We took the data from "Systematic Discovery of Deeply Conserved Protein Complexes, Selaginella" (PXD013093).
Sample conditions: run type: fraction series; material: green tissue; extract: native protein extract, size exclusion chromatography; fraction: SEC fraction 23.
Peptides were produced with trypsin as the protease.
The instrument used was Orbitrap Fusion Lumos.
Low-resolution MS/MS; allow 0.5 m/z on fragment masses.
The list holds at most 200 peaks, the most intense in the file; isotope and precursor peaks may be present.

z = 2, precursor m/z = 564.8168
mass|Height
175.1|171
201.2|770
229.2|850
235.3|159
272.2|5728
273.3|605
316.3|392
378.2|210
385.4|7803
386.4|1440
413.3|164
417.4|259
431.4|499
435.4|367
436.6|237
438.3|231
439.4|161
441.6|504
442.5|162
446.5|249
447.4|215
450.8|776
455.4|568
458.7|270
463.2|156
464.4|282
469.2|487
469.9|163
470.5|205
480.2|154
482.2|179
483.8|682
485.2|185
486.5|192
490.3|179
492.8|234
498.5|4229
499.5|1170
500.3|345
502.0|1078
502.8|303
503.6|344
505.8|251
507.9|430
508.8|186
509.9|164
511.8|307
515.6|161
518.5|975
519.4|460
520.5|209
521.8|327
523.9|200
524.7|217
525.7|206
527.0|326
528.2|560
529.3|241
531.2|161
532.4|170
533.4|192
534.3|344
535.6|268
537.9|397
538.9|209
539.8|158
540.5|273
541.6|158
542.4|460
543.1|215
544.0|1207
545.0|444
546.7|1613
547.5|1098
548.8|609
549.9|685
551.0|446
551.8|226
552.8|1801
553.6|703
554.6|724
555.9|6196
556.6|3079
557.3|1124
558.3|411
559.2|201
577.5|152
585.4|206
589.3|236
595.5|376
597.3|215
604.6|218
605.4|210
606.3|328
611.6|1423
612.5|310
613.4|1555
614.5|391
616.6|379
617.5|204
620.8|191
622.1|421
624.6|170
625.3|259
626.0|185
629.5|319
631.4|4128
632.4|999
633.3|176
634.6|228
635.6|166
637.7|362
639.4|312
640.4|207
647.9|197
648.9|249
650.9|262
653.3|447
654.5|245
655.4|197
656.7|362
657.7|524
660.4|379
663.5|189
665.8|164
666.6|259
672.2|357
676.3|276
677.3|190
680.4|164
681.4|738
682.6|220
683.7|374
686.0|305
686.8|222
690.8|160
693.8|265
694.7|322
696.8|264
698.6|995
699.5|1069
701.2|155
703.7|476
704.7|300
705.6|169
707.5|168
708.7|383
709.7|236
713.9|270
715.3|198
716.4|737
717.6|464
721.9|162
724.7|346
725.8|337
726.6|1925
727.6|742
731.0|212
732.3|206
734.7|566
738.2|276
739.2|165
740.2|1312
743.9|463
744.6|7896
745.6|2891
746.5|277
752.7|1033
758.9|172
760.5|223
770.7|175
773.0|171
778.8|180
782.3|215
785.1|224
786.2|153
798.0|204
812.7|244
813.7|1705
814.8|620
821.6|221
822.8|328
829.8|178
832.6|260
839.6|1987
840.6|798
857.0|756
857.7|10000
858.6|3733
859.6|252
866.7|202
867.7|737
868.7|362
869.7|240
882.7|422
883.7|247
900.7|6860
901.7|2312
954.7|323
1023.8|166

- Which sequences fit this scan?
  * DLSDSLLLPR (firm, 99%)

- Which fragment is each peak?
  [(229.2, "b2"), (272.2, "y2"), (316.3, "b3"), (385.4, "y3"), (386.4, "y3 iso1"), (431.4, "b4"), (498.5, "y4"), (499.5, "y4 iso1"), (518.5, "b5"), (555.9, "precursor-H2O 2+"), (611.6, "y5"), (612.5, "y5 iso1"), (613.4, "b6-H2O"), (614.5, "b6-H2O iso1"), (631.4, "b6"), (632.4, "b6 iso1"), (698.6, "y6"), (726.6, "b7-H2O"), (727.6, "b7-H2O iso1"), (744.6, "b7"), (745.6, "b7 iso1"), (813.7, "y7"), (814.8, "y7 iso1"), (839.6, "b8-H2O"), (840.6, "b8-H2O iso1"), (857.7, "b8"), (858.6, "b8 iso1"), (900.7, "y8"), (901.7, "y8 iso1"), (954.7, "b9")]

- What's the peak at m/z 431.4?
  That peak, m/z 431.4, is b4: the first 4 residues (DLSD), charge 1+.

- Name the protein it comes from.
  Uncharacterized protein (SELMODRAFT_443338, D8S0J6), residues 90 to 99.

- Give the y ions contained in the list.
  y2, y3, y4, y5, y6, y7 and y8.

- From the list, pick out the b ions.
  b2, b3, b4, b5, b6, b7, b8 and b9.